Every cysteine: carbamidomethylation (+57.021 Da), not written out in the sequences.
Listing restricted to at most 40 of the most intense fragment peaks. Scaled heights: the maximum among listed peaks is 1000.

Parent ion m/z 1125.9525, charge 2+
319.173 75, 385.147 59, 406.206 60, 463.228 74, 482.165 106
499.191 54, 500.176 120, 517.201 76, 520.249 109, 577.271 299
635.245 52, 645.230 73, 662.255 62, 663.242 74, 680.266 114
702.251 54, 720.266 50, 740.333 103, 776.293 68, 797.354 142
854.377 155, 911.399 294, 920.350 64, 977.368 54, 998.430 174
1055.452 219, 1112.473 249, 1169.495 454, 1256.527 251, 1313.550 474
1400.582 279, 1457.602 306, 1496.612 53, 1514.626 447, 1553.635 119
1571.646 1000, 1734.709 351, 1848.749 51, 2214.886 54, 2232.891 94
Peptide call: GGSGGGYGSGGGSRGGSGGGYGSGGGSGSG (about even)
Labelled peaks: y17 1313.55 | y18 1400.58 | y19 1457.60 | y20 1514.63 | y21 1571.65 | b9 680.27 | y20-H2O 1496.61 | y21-H2O 1553.64 | b9-H2O 662.26 | b11-H2O 776.29 | b13-H2O 920.35

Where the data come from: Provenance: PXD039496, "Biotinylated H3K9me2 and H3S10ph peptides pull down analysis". The sample under study is from Mus musculus. The sample: strain: EGFP-SSC cell line; material: spermatogonial stem cell lysate; time: 48 h differentiation co-culture; extract: biotin-streptavidin peptide pull-down, on-bead digest. Enzyme used for proteolysis: trypsin. Spectra were acquired on Orbitrap Fusion Lumos. Fragment m/z values are singly charged equivalents where a charge could be assigned, and as recorded otherwise.